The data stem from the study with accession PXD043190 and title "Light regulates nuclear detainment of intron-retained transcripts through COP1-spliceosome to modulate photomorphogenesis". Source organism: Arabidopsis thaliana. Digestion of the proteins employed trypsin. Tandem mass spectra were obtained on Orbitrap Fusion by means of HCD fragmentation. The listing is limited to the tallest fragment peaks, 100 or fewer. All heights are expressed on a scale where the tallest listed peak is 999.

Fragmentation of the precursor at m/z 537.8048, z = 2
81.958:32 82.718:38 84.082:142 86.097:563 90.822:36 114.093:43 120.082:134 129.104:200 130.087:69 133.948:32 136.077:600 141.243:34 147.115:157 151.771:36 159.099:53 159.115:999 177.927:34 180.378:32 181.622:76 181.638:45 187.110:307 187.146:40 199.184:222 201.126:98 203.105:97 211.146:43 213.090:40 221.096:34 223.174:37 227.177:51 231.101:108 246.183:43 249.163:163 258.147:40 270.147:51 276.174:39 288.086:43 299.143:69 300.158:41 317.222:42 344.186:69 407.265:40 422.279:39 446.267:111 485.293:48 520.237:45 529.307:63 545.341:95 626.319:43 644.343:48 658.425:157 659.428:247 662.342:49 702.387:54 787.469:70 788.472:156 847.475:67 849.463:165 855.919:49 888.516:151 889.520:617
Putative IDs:
* SVTELVEAVK	99%
Molecular formula: C47H83N11O17
Monoisotopic mass: 1073.5968 Da
Mass error: -1.7 ppm
Explained intensity: 46%
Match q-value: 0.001
Precursor neutral mass: 1073.595 Da
Residues whose order the peaks leave open: S1-V2
Peak annotations: immonium K-NH3 = 84.08, immonium L/I = 86.10, y(1)-H2O = 129.10, y(1)-NH3 = 130.09, y(1) = 147.12, a(2) = 159.12, b(2) = 187.11, y(2) = 246.18, b(3)-H2O = 270.15, int VEA = 300.16, y(3) = 317.22, int TEL = 344.19, y(4) = 446.27, y(9)-H2O^2 = 485.29, precursor-NH3^2 = 529.31, y(5) = 545.34, y(6) = 658.43, y(7) = 787.47, y(8) = 888.52